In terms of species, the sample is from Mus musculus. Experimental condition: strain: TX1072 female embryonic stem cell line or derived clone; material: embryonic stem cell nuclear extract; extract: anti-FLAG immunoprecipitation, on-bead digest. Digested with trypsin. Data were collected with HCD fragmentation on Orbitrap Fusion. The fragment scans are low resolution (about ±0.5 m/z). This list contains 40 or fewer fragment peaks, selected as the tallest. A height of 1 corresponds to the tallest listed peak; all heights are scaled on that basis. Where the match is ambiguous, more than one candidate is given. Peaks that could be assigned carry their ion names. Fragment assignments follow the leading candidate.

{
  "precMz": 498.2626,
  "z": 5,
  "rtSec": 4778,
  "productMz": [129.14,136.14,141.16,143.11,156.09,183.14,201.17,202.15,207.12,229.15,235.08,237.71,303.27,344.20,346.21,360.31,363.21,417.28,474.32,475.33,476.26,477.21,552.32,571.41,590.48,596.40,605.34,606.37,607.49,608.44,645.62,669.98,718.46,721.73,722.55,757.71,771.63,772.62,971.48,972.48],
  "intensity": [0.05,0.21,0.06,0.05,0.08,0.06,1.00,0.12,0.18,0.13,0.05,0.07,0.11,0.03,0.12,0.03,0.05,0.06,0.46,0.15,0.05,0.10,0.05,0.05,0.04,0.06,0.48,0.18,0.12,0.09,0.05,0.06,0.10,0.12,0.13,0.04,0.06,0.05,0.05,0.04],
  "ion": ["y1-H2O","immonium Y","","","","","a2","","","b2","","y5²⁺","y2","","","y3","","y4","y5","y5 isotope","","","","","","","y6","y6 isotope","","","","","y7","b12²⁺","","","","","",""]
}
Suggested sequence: DIAYQLMHNIKDIDVIMGGGRK
Match confidence: fairly confident, 90%
Modified residues: none | Molecular formula: C108H179N31O32S2 | Explained intensity: 63% | Measured neutral mass: 2486.277 Da | Order not fixed by the main ion series: D1-I2, A3-D12, I13-V15, R21-K22